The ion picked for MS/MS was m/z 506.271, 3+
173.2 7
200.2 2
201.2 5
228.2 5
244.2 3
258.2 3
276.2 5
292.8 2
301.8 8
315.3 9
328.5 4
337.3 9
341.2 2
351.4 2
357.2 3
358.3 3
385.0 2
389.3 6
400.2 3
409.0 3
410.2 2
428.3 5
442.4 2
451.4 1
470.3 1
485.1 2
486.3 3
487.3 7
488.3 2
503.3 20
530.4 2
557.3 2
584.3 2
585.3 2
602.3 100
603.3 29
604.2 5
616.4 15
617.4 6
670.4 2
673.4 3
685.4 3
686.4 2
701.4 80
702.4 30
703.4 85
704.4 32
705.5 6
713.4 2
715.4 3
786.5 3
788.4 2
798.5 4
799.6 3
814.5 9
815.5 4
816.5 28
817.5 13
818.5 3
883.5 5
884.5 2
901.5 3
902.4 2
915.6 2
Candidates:
* SRNEDVLSINLEK (prob. 0.99)
Theoretical neutral mass: 1515.7893 Da
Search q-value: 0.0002
Measured neutral mass: 1515.791 Da
Fragment assignments: 244.2 -> b2, 258.2 -> y2-18, 276.2 -> y2, 301.8 -> b5^2, 351.4 -> b6^2, 358.3 -> b3, 389.3 -> y3, 409.0 -> y7^2, 486.3 -> y4-17, 487.3 -> b4, 488.3 -> b4 iso1, 503.3 -> y4, 584.3 -> b5-18, 602.3 -> b5, 603.3 -> b5 iso1, 616.4 -> y5, 617.4 -> y5 iso1, 701.4 -> b6, 702.4 -> b6 iso1, 703.4 -> y6, 704.4 -> y6 iso1, 715.4 -> y12^2, 798.5 -> y7-18, 799.6 -> y7-18 iso1, 814.5 -> b7, 815.5 -> b7 iso1, 816.5 -> y7, 817.5 -> y7 iso1, 883.5 -> b8-18, 901.5 -> b8, 902.4 -> b8 iso1, 915.6 -> y8

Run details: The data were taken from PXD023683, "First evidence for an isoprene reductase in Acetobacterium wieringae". Conditions of this sample: organism: enrichment culture (Acetobacterium wieringae and Comamonas sp.); material: cells; medium: H2/bicarbonate minimal medium; treatment: isoprene; time: 10 days. Proteins were digested with trypsin. MS/MS on Orbitrap Fusion Lumos, fragmentation by HCD. Fragment m/z values are accurate only to about 0.5.